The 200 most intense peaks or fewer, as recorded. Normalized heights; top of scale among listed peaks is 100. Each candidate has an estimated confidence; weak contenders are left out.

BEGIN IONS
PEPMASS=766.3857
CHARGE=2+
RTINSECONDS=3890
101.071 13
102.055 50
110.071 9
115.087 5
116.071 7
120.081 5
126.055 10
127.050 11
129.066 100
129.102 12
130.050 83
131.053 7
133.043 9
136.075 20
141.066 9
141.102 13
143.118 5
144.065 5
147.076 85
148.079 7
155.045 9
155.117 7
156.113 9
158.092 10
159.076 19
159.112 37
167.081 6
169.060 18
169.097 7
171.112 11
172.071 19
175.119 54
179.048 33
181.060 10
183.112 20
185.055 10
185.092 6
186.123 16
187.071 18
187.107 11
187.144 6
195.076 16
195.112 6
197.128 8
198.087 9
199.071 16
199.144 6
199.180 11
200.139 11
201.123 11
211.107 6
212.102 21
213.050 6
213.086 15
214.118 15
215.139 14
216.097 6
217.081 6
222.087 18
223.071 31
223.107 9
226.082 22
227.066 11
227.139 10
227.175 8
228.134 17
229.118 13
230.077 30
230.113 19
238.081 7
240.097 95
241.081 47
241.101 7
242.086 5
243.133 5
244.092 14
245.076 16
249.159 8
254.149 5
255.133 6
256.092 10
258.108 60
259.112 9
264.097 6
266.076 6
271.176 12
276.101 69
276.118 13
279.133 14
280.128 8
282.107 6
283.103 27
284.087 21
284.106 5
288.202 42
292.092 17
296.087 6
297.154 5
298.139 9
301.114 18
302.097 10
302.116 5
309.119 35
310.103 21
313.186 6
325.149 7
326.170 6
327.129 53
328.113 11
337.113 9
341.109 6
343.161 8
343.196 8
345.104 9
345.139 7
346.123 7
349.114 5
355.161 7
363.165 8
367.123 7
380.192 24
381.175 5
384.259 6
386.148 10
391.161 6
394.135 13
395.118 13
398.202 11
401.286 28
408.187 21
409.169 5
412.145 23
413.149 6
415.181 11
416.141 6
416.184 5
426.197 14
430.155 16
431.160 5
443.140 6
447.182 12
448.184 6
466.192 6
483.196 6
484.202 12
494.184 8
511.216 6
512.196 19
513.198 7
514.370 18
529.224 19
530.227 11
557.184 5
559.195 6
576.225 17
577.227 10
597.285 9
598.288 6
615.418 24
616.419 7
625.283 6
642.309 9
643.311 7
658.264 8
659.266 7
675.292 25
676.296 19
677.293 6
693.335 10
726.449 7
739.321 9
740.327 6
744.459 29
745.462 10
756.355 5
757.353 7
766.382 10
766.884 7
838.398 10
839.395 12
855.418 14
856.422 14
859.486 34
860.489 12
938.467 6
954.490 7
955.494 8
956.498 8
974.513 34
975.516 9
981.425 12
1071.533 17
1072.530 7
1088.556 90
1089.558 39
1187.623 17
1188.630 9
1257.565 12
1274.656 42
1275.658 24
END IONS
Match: EQSVNDDETLILR
Assignment confidence: very high
Intensity explained: 33%
Bonds covered: 11 of 12
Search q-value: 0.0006
Protein match: BMA-TLN-1, isoform a (bma-tln-1, A0A0J9Y905)
Location: 200-212
Species: Brugia malayi
Precursor neutral mass: 1530.757 Da
Assigned peaks:
101.071: immonium Q
102.055: a(1)
158.092: y(1)-NH3
175.119: y(1)
230.113: a(2)
240.097: b(2)-H2O
241.081: b(2)-NH3
241.101: b(2)-H2O iso1
242.086: b(2)-NH3 iso1
258.108: b(2)
259.112: b(2) iso1
271.176: y(2)-NH3
288.202: y(2)
327.129: b(3)-H2O
328.113: b(3)-NH3
345.104: NDD internal
345.139: b(3)
346.123: DET internal
384.259: y(3)-NH3
401.286: y(3)
426.197: b(4)-H2O
514.370: y(4)
615.418: y(5)
616.419: y(5) iso1
726.449: y(6)-H2O
744.459: y(6)
745.462: y(6) iso1
766.382: precursor^2+
766.884: precursor^2+ iso1
859.486: y(7)
860.489: y(7) iso1
974.513: y(8)
975.516: y(8) iso1
1071.533: y(9)-NH3
1072.530: y(9)-NH3 iso1
1088.556: y(9)
1089.558: y(9) iso1
1187.623: y(10)
1188.630: y(10) iso1
1274.656: y(11)
1275.658: y(11) iso1

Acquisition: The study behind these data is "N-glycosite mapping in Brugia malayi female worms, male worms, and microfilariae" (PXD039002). The biological material was derived from Brugia malayi. Proteins were cut into peptides with trypsin. Spectra from Q Exactive, fragmentation method HCD.